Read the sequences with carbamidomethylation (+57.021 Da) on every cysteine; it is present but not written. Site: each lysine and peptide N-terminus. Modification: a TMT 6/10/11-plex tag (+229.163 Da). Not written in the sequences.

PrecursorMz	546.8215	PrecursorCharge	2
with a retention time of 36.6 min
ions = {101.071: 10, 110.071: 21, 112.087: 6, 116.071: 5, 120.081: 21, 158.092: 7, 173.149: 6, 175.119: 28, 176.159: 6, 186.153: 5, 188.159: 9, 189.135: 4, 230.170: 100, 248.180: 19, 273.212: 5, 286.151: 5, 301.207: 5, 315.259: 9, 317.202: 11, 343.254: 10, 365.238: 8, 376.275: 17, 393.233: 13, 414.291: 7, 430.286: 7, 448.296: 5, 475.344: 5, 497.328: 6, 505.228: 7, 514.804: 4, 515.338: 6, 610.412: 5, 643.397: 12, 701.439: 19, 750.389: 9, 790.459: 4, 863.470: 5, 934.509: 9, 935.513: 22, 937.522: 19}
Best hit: IATQFQR
Probability correct: 99%
Modified residues: only the fixed ones
Elemental formula: C46[13C]4H82N13[15N]O13
Calculated mass: 1091.6290 Da
Mass error: -0.5 ppm
Matched intensity: 50%
Cleavages seen: 6 of 6
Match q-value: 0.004
Protein match: Myeloid-specific peroxidase (mpx, I3J6I9)
Location: 655-661
Species: Oreochromis niloticus
Termini: one end was not made by the enzyme
Residues the ladder does not order: none
Fragment annotation: 101.071 [imm Q] | 112.087 [imm R-NH3] | 120.081 [imm F] | 158.092 [y1-NH3] | 175.119 [y1] | 230.170 [intact tag] | 286.151 [y2-NH3] | 315.259 [a1] | 343.254 [b1] | 414.291 [b2] | 497.328 [b3-H2O] | 515.338 [b3] | 643.397 [b4] | 750.389 [y6] | 790.459 [b5]

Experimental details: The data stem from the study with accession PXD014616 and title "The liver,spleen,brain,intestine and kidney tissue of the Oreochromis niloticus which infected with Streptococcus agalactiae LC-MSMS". The sample was taken from Oreochromis niloticus niloticus. Recorded for this sample: fraction: 10. The proteins underwent trypsin digestion. Instrument: Q Exactive, HCD.